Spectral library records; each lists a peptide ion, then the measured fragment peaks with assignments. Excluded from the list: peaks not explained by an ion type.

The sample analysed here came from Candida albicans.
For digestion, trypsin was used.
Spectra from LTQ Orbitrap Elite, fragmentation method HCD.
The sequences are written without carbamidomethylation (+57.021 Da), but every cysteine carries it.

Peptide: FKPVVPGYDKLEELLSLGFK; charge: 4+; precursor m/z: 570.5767
1148.662: 93 y10; 1035.582: 143 y9; 855.469: 211 y15++ isotope; 854.968: 182 y15++; 806.438: 162 y14++; 777.493: 81 y7
674.358: 59 int. PGYDKL; 664.406: 189 y6; 638.882: 65 y11++; 561.268: 70 int. PGYDK; 554.340: 84 b5-NH3; 551.323: 356 y5
472.296: 150 b4; 464.288: 130 y4; 455.271: 90 b4-NH3; 433.175: 199 int. PGYD; 424.295: 103 int. KPVV; 353.221: 301 int. VVPG
351.205: 248 y3; 325.225: 48 int. KPV; 324.194: 39 y6-NH3++; 318.147: 50 int. PGY; 296.199: 285 int. PVV; 294.183: 143 y2
276.172: 140 b2; 258.146: 64 int. SLG; 254.151: 51 int. VPG; 228.136: 105 b4-NH3++; 147.114: 324 y1; 136.077: 271 immonium Y
130.087: 175 y1-NH3; 129.103: 999 y1-H2O; 120.082: 841 immonium F; 102.056: 105 immonium E
Probability correct: 99%

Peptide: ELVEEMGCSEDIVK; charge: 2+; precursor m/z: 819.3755
1395.623: 92 y12; 1296.555: 242 y11; 1278.537: 61 y11-H2O; 1167.510: 202 y10; 1150.486: 38 y10-NH3; 1149.498: 37 y10-H2O
1038.468: 280 y9; 907.423: 459 y8; 850.399: 95 y7; 690.373: 125 y6; 603.337: 35 y5; 600.291: 30 b5
492.143: 45 int. CSED; 474.296: 102 y4; 471.250: 63 b4; 453.235: 61 b4-H2O; 359.267: 75 y3; 358.163: 197 int. VEE
342.204: 139 b3; 340.154: 36 int. VEE-H2O; 332.110: 42 int. SED; 324.194: 182 b3-H2O; 259.094: 196 int. EE; 246.183: 170 y2
245.078: 34 int. ED; 243.135: 814 b2; 241.084: 75 int. EE-H2O; 231.099: 32 int. EE-CO; 229.120: 340 int. VE; 225.124: 125 b2-H2O
218.061: 31 int. GC; 215.140: 889 a2; 213.161: 56 int. LV; 201.125: 173 int. VE-CO; 185.166: 66 int. LV-CO; 147.114: 299 y1
133.044: 62 immonium C(cam); 130.087: 169 y1-NH3; 129.103: 999 y1-H2O; 104.054: 57 immonium M; 102.056: 137 a1
Probability correct: 99%

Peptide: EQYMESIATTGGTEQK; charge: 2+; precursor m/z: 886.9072
1515.703: 182 y14; 1352.641: 241 y13; 1221.604: 371 y12; 1203.590: 86 y12-H2O; 1092.558: 623 y11; 1074.542: 72 y11-H2O
1005.525: 285 y10; 892.441: 915 y9; 874.437: 184 y9-H2O; 821.406: 503 y8; 750.285: 72 b6-H2O; 720.355: 363 y7
702.342: 57 y7-H2O; 663.249: 81 b5-H2O; 619.307: 436 y6; 562.286: 146 y5; 534.204: 165 b4-H2O; 511.189: 68 int. YMES
505.266: 85 y4; 424.156: 133 int. YME; 421.175: 401 b3; 404.214: 58 y3; 403.163: 999 b3-H2O; 386.209: 112 y3-H2O
348.121: 68 int. MES; 330.111: 83 int. MES-H2O; 275.172: 176 y2; 258.144: 155 y2-NH3; 258.108: 919 b2; 241.083: 163 b2-NH3
240.099: 697 b2-H2O; 230.113: 74 a2; 147.114: 321 y1; 137.078: 96 immonium Y isotope; 136.076: 835 immonium Y; 130.086: 101 y1-NH3
129.103: 296 y1-H2O; 104.052: 90 immonium M; 102.055: 156 a1; 101.072: 153 immonium Q
Probability correct: 99%